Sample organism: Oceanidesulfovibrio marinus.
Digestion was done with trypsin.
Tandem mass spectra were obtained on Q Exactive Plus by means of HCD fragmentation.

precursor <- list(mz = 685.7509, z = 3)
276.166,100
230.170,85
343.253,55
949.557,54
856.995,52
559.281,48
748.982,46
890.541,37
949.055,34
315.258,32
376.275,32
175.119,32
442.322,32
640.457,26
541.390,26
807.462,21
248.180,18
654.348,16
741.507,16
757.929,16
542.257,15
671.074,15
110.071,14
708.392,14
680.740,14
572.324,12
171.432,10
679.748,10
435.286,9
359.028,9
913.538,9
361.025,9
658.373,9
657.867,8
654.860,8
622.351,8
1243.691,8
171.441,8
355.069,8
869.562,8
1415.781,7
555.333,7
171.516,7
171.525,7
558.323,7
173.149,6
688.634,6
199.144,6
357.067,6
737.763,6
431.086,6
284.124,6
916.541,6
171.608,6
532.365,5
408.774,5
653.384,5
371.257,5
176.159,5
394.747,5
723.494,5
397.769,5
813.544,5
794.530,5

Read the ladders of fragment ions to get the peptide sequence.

The precursor sits at m/z 685.7509 with charge 3+, so the neutral mass is 2054.231 Da.

For the y series, read from the C-terminus and start from water plus a proton (19.018):
y1 175.119: +156.101 = R
y2 276.166: +101.047 = T
y ion 559.281: +283.115 = a mass that would fit P + W
y ion 916.541: +357.260 = K(+229.16)
y ion 1243.691: +327.150 = a gap of unknown composition
y ion 1415.781: +172.090 = a mass that would fit A + T
Last y ion to whole peptide (MH+): 639.46 = a gap of unknown composition

Take a proton (1.007) as the start and read the b series from the N-terminus:
b1 343.253: +342.246 = L/I with the terminal +229.16
b2 442.322: +99.069 = V
b3 541.390: +99.068 = V
b4 640.457: +99.067 = V
b5 741.507: +101.050 = T
b ion 869.562: +128.055 = a mass that would fit Q, or A + G

Across the two ladders, b 741.507 to the complement of y 1243.691: 71.05 = A
Across the two ladders, b 869.562 to the complement of y 1243.691: 57.01 = G
Across the two ladders, b 869.562 to the complement of y 916.541: 270.14 = a mass that would fit N + R

Partial sequence: [+229.1629]-LVVVTAG[gap 270.14]K[+229.1629][gap 283.115]TR. Leu and Ile weigh the same, so both are written L.

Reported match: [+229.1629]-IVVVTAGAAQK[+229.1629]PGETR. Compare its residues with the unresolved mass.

Gap 270.14 -> AAQ (270.133)
Gap 283.115 -> PGE (283.117)
Its calculated mass is 2054.225 Da, and the precursor gives 2054.231.

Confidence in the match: near certain
Peak assignments:
175.12	y1
199.14	int. VV
230.17	cleaved tag
276.17	y2
284.12	int. PGE
315.26	a1
343.25	b1
442.32	b2
541.39	b3
542.26	y5-17
558.32	y8(2+)
559.28	y5
622.35	y10(2+)
640.46	b4
657.87	y11(2+)
658.37	y11(2+)+i
679.75	p-18(3+)
708.39	y12(2+)
723.49	b5-18
741.51	b5
748.98	b11(2+)
757.93	y13(2+)
794.53	b6-18
807.46	y14(2+)
857.00	y15(2+)
869.56	b7
890.54	b14(2+)
916.54	y6
1243.69	y10
1415.78	y12